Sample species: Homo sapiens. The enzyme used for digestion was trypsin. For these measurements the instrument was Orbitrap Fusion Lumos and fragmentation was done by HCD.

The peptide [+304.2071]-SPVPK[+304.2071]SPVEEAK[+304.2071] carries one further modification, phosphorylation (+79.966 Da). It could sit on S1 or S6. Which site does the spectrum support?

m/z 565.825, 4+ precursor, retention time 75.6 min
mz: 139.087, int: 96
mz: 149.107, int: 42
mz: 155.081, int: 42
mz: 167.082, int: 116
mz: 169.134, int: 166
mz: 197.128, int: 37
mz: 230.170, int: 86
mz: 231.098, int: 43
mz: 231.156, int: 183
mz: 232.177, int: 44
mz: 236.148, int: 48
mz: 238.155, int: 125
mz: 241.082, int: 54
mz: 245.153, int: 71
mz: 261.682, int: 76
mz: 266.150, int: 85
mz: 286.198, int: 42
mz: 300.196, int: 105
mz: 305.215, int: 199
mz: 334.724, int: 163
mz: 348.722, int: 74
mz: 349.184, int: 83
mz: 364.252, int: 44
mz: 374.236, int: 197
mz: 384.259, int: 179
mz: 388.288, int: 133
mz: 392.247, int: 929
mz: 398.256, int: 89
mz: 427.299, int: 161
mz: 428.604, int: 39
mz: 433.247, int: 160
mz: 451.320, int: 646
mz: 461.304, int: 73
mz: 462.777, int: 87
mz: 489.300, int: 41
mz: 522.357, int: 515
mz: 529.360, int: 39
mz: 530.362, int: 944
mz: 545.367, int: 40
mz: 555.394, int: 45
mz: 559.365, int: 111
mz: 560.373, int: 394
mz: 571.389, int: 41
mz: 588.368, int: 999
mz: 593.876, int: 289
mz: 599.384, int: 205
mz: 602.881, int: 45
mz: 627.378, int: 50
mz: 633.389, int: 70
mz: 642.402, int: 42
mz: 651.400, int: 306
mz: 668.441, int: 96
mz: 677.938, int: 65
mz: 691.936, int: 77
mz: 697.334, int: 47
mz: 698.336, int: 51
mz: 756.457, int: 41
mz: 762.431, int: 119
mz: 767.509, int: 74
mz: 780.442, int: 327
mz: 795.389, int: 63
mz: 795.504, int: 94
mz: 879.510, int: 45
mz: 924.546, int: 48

The modification resides on S6; written in full, [+304.2071]-SPVPK[+304.2071]S[+79.9663]PVEEAK[+304.2071]. The fragment evidence, b1 at 392.247, b5(2+) at 559.365 and b3 at 588.368, agrees with S6 but not with S1.

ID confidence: almost certain
Fragment matches:
- 169.134: internal PV-28
- 197.128: internal PV
- 261.682: y2(2+)
- 305.215: tag ion
- 364.252: a1
- 392.247: b1
- 451.320: y1
- 461.304: a2
- 489.300: b2
- 522.357: y2
- 530.362: internal PK[+304.2071]
- 559.365: b5(2+)
- 560.373: a3
- 588.368: b3
- 593.876: b6-98(2+)
- 633.389: y3-18
- 642.402: b7-98(2+)
- 651.400: y3
- 691.936: b8-98(2+)
- 756.457: b9-98(2+)
- 762.431: y4-18
- 780.442: y4
- 879.510: y5